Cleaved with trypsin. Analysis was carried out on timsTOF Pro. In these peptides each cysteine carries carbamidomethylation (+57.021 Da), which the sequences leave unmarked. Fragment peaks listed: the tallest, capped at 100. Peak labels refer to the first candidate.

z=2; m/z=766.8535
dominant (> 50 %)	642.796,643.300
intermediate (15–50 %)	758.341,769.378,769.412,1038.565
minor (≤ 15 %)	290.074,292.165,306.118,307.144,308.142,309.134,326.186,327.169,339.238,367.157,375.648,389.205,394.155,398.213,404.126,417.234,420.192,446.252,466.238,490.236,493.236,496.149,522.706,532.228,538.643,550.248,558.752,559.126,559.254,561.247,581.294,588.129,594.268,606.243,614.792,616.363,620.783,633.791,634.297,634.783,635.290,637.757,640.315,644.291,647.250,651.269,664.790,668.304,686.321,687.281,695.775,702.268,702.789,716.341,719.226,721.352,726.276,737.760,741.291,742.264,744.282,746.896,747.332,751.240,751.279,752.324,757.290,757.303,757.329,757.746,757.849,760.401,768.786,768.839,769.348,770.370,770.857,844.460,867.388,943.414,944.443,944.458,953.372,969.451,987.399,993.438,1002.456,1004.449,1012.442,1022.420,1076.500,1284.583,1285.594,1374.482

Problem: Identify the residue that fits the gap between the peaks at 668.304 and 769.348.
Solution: Here the gap is 101.044, a match for threonine (T) with its residue mass of 101.048.

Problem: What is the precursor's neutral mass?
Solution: The calculation (m/z − 1.00728) × 2 returns 1531.692 Da.

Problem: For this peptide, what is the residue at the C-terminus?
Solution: It is lysine (K).

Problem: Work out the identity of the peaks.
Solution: [(307.144, "y2"), (420.192, "int. PANH"), (466.238, "int. NHTI"), (558.752, "y9^2"), (594.268, "y10^2"), (633.791, "y11-H2O^2"), (634.297, "y11-H2O^2 isotope"), (640.315, "a6"), (642.796, "y11^2"), (643.300, "y11^2 isotope"), (651.269, "y5"), (668.304, "b6"), (747.332, "y6-NH3"), (752.324, "b7-NH3"), (757.849, "p-H2O^2"), (758.341, "p-NH3^2"), (769.348, "b7"), (1002.456, "y8"), (1284.583, "y11"), (1285.594, "y11 isotope")]

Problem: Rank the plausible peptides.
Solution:
1) TFPANHTISQECK (99%)

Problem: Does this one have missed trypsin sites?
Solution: No missed sites.

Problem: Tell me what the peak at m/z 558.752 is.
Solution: Ion y9^2 is the peak at m/z 558.752: the last 9 residues (NHTISQECK), charge 2+.

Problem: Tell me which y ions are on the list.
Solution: y2, y5, y8, y9, y10 and y11.